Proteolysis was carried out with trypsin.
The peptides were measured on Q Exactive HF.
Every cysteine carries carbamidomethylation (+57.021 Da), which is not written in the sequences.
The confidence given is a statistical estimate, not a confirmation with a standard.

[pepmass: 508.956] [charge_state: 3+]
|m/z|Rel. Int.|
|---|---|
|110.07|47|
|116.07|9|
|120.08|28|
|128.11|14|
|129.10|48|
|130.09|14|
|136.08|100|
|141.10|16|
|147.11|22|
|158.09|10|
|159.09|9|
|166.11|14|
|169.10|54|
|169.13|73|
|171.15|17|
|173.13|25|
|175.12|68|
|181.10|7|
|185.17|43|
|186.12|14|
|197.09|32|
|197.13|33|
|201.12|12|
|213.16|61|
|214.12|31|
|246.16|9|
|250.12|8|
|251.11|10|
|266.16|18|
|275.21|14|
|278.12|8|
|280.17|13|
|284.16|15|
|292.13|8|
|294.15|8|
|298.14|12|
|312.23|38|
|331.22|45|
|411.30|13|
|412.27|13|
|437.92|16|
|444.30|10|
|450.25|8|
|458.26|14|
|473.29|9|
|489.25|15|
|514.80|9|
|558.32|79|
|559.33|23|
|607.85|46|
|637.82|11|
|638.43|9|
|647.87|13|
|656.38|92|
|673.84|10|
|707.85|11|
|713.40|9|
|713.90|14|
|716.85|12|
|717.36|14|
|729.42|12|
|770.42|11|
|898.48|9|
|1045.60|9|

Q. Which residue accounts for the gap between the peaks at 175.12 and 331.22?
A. A residue mass of 156.10, that of arginine (R), matches the observed gap of 156.10.

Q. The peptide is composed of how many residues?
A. 13 amino acid residues.

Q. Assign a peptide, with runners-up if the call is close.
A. VNPVSLQLDLDRR [0.99]

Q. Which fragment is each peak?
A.
158.09: y1-NH3
166.11: y2^2+
175.12: y1
186.12: a2
197.09: b2-NH3
214.12: b2
280.17: y4^2+
284.16: int PVS
294.15: b3-NH3
331.22: y2
437.92: y11^3+
458.26: y7^2+
514.80: y8^2+
558.32: y9^2+
607.85: y10^2+
656.38: y11^2+
713.40: y12^2+
770.42: y6-NH3
898.48: y7-NH3